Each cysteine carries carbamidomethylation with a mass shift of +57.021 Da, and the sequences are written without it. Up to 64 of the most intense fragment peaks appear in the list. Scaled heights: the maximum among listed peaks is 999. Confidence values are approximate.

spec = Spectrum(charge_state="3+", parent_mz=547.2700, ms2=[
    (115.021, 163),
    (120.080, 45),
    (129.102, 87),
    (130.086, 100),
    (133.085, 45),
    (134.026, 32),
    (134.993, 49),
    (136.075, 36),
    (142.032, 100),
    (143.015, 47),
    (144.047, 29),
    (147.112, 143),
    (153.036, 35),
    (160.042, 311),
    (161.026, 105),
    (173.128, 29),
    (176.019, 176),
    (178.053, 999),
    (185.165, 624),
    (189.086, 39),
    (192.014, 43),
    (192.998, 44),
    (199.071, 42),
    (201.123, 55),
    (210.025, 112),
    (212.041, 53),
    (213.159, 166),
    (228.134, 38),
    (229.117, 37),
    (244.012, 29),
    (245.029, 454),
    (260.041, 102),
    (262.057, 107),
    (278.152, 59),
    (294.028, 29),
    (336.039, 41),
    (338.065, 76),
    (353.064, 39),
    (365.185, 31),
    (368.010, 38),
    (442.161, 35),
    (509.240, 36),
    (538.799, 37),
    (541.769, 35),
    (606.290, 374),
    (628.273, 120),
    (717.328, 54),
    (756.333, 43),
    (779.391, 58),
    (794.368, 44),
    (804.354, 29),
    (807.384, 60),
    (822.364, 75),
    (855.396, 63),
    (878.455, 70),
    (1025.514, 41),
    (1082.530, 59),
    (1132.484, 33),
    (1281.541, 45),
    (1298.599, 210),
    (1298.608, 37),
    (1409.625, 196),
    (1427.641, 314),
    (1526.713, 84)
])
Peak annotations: no ion series assigned
Candidate: no reliable match
Observed mass: 1638.788 Da

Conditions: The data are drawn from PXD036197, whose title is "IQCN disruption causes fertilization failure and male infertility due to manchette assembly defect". This one is from Mus musculus. Conditions of this sample: strain: C57BL/6J; material: testis; time: 8 weeks of age; extract: calmodulin immunoprecipitation eluate. The proteins had been digested by trypsin. The experiment used Q Exactive HF as its mass spectrometer. Charge deconvolution was applied to those fragments whose charge was readable.